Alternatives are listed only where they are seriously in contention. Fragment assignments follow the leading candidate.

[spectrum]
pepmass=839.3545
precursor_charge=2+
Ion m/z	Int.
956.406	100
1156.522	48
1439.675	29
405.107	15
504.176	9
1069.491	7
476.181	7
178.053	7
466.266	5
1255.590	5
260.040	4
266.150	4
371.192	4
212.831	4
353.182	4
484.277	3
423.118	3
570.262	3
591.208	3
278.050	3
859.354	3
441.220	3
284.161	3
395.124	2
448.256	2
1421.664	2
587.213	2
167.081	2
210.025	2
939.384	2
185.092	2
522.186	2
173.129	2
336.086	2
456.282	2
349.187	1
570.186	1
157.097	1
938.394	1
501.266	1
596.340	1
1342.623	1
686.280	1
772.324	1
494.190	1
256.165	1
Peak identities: y3 +HRE at 441.220, y4 +E at 570.262, y6 +SD at 772.324, y7 +S at 859.354, y8 +P at 956.406, y9 +I at 1069.491, y10 +S at 1156.522, y11 +V at 1255.590, y12 +S at 1342.623, y13 +P at 1439.675, b3 +SC[Trioxidation]P at 336.086, b4 +S at 423.118, b5 +V at 522.186, y8-H2O at 938.394, y8-NH3 at 939.384, y13-H2O at 1421.664, b4-H2O at 405.107, b5-H2O at 504.176, b6-H2O at 591.208, a4 at 395.124, a5 at 494.190, int(PS-CO) at 157.097, int(PS-H2O) at 167.081, int(PS) at 185.092, int(PSV-H2O) at 266.150, int(PSV) at 284.161, int(PSVS) at 371.192, int(PSVSI) at 484.277
ID: SC[Trioxidation]PSVSIPSSDEHRE (strong)
Molecular formula: C65H104N20O30S; Calculated monoisotopic mass: 1676.6948 Da; Matched intensity: 84%; Backbone bonds with an ion: 10 of 14; Source protein: Serine/threonine-protein kinase Sgk3 (SGK3, Q96BR1); Residues: 12-26; Observed mass: 1676.694 Da; Order taken from the database: S1-C2, S10-D11, H13-E15

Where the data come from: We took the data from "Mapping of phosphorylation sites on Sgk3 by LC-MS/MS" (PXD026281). Organism(s): Homo sapiens. Recorded for this sample: strain: Sf9 insect cells (expression host); material: purified recombinant Sgk3 protein; extract: GluC digest. Digestion protease: Glu-C. Measured on Q Exactive. These are deconvoluted peaks, so an ion of higher charge, the precursor included, can appear at its 1+ m/z.